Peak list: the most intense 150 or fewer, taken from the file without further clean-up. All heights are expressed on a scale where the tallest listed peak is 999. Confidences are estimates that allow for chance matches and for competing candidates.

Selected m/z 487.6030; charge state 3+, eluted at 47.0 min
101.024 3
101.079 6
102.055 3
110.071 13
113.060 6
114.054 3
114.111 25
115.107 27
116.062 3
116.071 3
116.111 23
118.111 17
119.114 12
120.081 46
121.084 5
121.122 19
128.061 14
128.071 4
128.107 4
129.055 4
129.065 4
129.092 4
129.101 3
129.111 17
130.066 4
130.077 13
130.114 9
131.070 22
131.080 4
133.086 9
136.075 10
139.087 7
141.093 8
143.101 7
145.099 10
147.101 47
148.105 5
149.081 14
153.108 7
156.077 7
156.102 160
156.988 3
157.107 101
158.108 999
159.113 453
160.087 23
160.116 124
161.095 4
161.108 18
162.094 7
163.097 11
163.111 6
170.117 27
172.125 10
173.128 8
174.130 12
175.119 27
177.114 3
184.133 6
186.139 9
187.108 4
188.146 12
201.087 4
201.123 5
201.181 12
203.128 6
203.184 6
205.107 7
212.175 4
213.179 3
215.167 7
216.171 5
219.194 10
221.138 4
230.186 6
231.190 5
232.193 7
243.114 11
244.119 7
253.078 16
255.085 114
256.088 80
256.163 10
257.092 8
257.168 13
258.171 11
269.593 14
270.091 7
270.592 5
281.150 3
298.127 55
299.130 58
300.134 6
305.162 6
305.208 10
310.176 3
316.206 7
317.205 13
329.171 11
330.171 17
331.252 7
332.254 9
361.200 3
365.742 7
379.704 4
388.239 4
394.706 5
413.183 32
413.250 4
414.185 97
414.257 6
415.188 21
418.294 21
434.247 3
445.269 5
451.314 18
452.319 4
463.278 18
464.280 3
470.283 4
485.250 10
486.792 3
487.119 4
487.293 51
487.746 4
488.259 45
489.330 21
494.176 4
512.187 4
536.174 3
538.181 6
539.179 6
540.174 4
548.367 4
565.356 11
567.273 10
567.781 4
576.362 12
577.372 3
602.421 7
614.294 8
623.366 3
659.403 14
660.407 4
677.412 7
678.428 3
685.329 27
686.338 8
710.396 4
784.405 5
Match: [iTRAQ8plex]-TGLTVAEYFR
Chance of being right: 0.55
Runners-up: none
Observed mass: 1459.787 Da
Interpreted peaks: y1-H2O (157.107), y1 (175.119), reporter (115.107), y5 (685.329), reporter (114.111), reporter (116.111), reporter (121.122), b2 (463.278), reporter (118.111), b4-H2O (659.403), b3 (576.362), reporter (119.114), Imm-Y (136.075), y3 (485.250), y4 (614.294), y5 iso1 (686.338), b4 (677.412), y2-NH3 (305.162), y6 (784.405), b2-H2O (445.269), b4-H2O iso1 (660.407), a3 (548.367), b2 iso1 (464.280), Imm-E (102.055)

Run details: Source species: Penaeus vannamei. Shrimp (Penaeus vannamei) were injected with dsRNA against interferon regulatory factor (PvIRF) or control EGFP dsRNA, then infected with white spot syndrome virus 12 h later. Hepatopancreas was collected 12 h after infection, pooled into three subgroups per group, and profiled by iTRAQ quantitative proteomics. Sample details: material: hepatopancreas; treatment: white spot syndrome virus infection; time: 12 h post infection. The sample was digested using trypsin. Measurements were performed with Q Exactive HF as the instrument.